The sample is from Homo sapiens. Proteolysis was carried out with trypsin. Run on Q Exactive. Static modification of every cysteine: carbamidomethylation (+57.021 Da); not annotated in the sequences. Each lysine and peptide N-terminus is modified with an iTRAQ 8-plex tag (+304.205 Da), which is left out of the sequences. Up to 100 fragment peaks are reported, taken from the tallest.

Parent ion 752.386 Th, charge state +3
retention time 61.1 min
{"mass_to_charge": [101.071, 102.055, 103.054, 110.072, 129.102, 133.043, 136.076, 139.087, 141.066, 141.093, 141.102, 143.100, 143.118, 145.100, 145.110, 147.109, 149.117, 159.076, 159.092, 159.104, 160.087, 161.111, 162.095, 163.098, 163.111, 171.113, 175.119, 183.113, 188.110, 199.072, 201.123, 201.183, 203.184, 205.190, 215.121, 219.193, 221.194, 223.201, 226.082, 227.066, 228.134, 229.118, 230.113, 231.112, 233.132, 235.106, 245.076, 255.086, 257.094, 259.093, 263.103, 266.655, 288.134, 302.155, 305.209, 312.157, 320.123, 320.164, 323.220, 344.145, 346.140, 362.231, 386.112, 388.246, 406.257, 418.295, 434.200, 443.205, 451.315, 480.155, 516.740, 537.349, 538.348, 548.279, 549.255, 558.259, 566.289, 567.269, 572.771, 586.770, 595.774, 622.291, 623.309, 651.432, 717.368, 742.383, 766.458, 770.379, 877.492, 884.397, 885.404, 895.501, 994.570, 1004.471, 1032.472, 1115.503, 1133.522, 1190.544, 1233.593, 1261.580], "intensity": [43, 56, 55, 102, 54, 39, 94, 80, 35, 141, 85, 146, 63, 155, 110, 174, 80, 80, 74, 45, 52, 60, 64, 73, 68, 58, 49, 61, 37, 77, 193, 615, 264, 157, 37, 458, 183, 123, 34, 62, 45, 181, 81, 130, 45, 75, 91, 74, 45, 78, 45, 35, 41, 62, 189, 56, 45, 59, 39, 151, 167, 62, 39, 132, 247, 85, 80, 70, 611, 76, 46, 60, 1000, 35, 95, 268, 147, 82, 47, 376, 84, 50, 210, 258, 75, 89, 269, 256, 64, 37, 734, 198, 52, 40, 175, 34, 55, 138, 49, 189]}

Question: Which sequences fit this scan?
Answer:
* TCGFDFTGAVEDISK - 99%

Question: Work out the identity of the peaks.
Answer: 451.315 is y1 | 538.348 is y2 | 651.432 is y3 | 766.458 is y4 | 895.501 is y5 | 994.570 is y6 | 406.257 is b1 | 566.289 is b2 | 623.309 is b3 | 770.379 is b4 | 885.404 is b5 | 1032.472 is b6 | 1133.522 is b7 | 1190.544 is b8 | 1261.580 is b9 | 877.492 is y5-H2O | 548.279 is b2-H2O | 1115.503 is b7-H2O | 742.383 is a4 | 1004.471 is a6 | 228.134 is int. GAV | 230.113 is int. TGA | 320.123 is int. GFD | 344.145 is int. VED | 480.155 is int. CGFD | 102.055 is imm E | 133.043 is imm C(cam) | 305.209 is whole tag

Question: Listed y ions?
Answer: y1, y2, y3, y4, y5 and y6.

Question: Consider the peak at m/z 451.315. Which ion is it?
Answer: The signal at m/z 451.315 is annotated y1: the last residue (K), charge 1+.